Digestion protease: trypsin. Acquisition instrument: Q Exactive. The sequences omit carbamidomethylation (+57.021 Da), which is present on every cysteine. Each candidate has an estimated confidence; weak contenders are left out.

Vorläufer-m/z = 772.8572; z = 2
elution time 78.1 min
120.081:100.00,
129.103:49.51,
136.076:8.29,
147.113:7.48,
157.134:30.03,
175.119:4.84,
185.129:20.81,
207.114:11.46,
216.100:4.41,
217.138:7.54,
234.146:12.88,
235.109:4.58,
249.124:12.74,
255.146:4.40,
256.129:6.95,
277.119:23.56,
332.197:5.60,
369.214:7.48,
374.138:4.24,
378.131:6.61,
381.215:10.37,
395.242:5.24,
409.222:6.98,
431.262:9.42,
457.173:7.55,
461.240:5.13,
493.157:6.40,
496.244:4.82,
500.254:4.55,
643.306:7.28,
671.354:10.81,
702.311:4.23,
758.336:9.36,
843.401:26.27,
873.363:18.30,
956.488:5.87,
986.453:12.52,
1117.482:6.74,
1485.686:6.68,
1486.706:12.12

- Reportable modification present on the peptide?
  Yes, report cyclisation to pyroglutamate on the N-terminus.

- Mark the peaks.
  120.08 [F immonium]; 136.08 [Y immonium]; 175.12 [y1]; 374.14 [b3]; 409.22 [y3]; 457.17 [b4-H2O]; 671.35 [y5]; 702.31 [b6]; 843.40 [y7]; 956.49 [y8]

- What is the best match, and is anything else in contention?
  (pyro)-QDFTNLGDYVSFR
Estimated confidence: 0.99
Looks chimeric with: ALFEVGSKPSALMIDDFDFSK (3+, m/z 773.06): 147.11 [y1]; 185.13 [b2]; 234.15 [y2]; 332.20 [b3]; 381.22 [y3]; 461.24 [b4]; 496.24 [y4]; 643.31 [y5]; 758.34 [y6]; 873.36 [y7]; 986.45 [y8]